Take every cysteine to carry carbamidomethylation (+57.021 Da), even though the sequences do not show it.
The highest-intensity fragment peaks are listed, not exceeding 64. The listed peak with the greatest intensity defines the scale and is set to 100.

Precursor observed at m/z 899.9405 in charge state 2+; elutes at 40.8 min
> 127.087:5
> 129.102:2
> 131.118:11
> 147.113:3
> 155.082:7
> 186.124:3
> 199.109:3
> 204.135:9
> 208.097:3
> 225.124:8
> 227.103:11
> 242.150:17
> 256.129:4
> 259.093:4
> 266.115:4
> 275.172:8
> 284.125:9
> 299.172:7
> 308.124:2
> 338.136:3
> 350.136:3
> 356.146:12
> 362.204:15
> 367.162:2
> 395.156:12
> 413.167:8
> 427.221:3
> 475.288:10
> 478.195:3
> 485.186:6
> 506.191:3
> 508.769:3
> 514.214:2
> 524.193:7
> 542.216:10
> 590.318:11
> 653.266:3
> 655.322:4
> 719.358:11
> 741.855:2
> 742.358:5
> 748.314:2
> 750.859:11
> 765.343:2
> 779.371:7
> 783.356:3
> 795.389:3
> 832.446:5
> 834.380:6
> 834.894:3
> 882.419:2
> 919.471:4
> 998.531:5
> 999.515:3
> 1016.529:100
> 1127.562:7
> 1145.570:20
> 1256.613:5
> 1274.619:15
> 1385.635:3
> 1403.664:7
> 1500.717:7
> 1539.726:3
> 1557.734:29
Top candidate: LQGPEEEPSLEDLSAGK
Confidence: 0.99
Chemical formula: C76H123N19O31; Calculated monoisotopic mass: 1797.8632 Da; Mass error: +1.8 ppm; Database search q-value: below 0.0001; Neutral mass: 1797.866 Da
Ion assignments: 127.087 = int(GP-CO), 129.102 = y1-H2O, 147.113 = y1, 155.082 = int(GP), 186.124 = y2-H2O, 199.109 = int(PE-CO), 204.135 = y2, 225.124 = b2-NH3, 227.103 = int(PE), 242.150 = b2, 259.093 = int(EE), 266.115 = int(GPE-H2O), 275.172 = y3, 284.125 = int(GPE), 299.172 = b3, 338.136 = int(PEE-H2O), 356.146 = int(PEE), 362.204 = y4, 413.167 = int(GPEE), 427.221 = int(EPSL), 475.288 = y5, 485.186 = int(PEEE), 508.769 = y10²⁺, 590.318 = y6, 719.358 = y7, 741.855 = y14-H2O²⁺, 750.859 = y14²⁺, 765.343 = b7-H2O, 779.371 = y15²⁺, 783.356 = b7, 832.446 = y8, 834.894 = y16-NH3²⁺, 919.471 = y9, 1016.529 = y10, 1127.562 = y11-H2O, 1145.570 = y11, 1256.613 = y12-H2O, 1274.619 = y12, 1385.635 = y13-H2O, 1403.664 = y13, 1500.717 = y14, 1539.726 = y15-H2O, 1557.734 = y15

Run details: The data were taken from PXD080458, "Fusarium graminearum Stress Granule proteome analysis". The sample under study is from Fusarium graminearum. Experimental condition: extract: stress granule-enriched fraction. Peptides were generated by digestion with trypsin. Tandem mass spectra were obtained on Q Exactive.